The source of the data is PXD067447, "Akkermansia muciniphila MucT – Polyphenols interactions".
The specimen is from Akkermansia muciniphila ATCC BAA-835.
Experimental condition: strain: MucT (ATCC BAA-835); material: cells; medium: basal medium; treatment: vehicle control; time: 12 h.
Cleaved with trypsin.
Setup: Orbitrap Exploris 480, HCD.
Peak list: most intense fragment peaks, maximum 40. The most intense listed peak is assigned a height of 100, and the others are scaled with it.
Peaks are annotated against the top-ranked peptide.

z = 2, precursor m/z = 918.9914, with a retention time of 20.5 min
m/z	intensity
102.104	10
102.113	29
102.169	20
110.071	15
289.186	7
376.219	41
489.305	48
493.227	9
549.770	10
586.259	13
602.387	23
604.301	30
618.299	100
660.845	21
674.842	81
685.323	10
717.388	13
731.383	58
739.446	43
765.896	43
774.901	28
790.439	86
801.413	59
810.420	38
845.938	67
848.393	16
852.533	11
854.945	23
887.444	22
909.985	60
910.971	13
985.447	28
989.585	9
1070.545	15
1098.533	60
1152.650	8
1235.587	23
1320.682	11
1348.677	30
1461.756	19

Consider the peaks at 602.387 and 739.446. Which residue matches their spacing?
The difference is 137.059, which corresponds to histidine (H), residue mass 137.059.

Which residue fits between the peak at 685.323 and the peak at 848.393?
The gap amounts to 163.070; the matching residue is tyrosine (Y) at residue mass 163.063.

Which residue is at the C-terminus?
Lysine, written K.

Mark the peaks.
[(289.186, "y3+"), (376.219, "y4+"), (489.305, "y5+"), (602.387, "y6+"), (739.446, "y7+"), (852.533, "y8+"), (989.585, "y9+"), (1152.650, "y10+"), (790.439, "y14++"), (586.259, "b6+"), (685.323, "b7+"), (848.393, "b8+"), (985.447, "b9+"), (493.227, "b9++"), (1098.533, "b10+"), (549.770, "b10++"), (1235.587, "b11+"), (618.299, "b11++"), (1348.677, "b12+"), (674.842, "b12++"), (1461.756, "b13+"), (731.383, "b13++"), (774.901, "b14++"), (810.420, "b15++"), (845.938, "b16++"), (765.896, "b14-H2O++"), (801.413, "b15-H2O++"), (1320.682, "a12+"), (909.985, "parent-H2O++"), (110.071, "imm(H)")]

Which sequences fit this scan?
1. AADGRDVYHIHIISAAK - 99%

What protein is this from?
Uncharacterized protein (Amuc_0513, B2UNY1), residues 717 to 733.

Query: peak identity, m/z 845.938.
The peak at m/z 845.938 belongs to b16++, i.e. the first 16 residues (AADGRDVYHIHIISAA), charge 2+.

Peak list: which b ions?
b6, b7, b8, b9, b10, b11, b12, b13, b14, b15 and b16.